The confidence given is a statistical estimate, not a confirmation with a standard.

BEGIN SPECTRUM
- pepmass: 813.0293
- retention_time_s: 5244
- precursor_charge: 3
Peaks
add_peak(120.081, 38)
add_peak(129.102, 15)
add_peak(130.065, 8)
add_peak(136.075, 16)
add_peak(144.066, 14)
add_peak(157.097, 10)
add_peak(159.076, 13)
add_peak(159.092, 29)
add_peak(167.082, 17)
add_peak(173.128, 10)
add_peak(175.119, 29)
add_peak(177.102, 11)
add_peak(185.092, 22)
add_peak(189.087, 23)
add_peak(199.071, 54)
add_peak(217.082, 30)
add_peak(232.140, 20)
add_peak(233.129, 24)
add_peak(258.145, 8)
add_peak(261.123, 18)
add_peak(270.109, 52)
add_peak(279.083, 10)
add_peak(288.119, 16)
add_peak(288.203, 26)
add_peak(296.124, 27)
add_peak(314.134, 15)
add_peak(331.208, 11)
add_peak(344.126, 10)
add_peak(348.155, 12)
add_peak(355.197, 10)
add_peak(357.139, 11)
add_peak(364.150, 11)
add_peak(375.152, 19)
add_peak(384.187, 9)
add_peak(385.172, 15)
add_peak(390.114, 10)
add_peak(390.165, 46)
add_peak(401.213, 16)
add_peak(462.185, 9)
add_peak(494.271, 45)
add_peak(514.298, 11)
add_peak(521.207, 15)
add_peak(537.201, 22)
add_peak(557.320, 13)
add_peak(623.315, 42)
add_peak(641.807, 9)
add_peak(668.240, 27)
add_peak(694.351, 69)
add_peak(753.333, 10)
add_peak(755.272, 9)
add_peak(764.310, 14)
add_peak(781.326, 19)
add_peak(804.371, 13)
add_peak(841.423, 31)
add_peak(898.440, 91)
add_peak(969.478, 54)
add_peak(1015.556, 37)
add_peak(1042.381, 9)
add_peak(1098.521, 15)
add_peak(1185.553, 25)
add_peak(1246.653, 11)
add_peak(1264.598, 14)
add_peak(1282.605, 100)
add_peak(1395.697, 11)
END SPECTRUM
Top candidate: DTASPYEMM(ox)LPSEAGFAEYVGR
Assignment confidence: uncertain
Also possible: DTASPYEM(ox)MLPSEAGFAEYVGR (uncertain)
The peaks do not settle the modification site.
Species: Homo sapiens | Neutral mass: 2436.066 Da
Peaks accounted for for the first candidate:
* 120.08 = immonium F
* 129.10 = int(VG-CO)
* 136.08 = immonium Y
* 157.10 = int(VG)
* 159.08 = int(AS)
* 167.08 = int(SP-H2O)
* 175.12 = y1
* 185.09 = int(SP)
* 189.09 = a2
* 199.07 = b2-H2O
* 217.08 = b2
* 232.14 = y2
* 233.13 = int(PY-CO)
* 261.12 = int(PY)
* 270.11 = b3-H2O
* 279.08 = int(MM(ox))
* 288.12 = b3
* 296.12 = int(PSE-H2O)
* 314.13 = int(PSE)
* 331.21 = y3
* 348.16 = int(SPY)
* 357.14 = b4-H2O
* 364.15 = int(AEY)
* 375.15 = b4
* 385.17 = int(PSEA)
* 390.17 = int(PYE)
* 494.27 = y4
* 521.21 = int(PYEM)
* 623.32 = y5
* 641.81 = y12++
* 668.24 = int(PYEMM(ox))
* 694.35 = y6
* 764.31 = b7
* 781.33 = int(PYEMM(ox)L)
* 841.42 = y7
* 898.44 = y8
* 969.48 = y9
* 1042.38 = b9
* 1098.52 = y10
* 1185.55 = y11
* 1264.60 = y12-H2O
* 1282.61 = y12
* 1395.70 = y13

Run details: Derived from Homo sapiens. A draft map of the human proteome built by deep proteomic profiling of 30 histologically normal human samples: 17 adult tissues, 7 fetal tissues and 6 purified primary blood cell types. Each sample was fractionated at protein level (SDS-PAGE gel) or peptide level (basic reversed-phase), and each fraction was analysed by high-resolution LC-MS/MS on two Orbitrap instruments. Sample details: clinical group: histologically normal; time: fetal; material: liver; extract: basic reversed-phase peptide fractionation; method: basic reversed-phase fractionation, LTQ Orbitrap Elite; fraction: 12. Protease: trypsin. Which fragmentation method? HCD.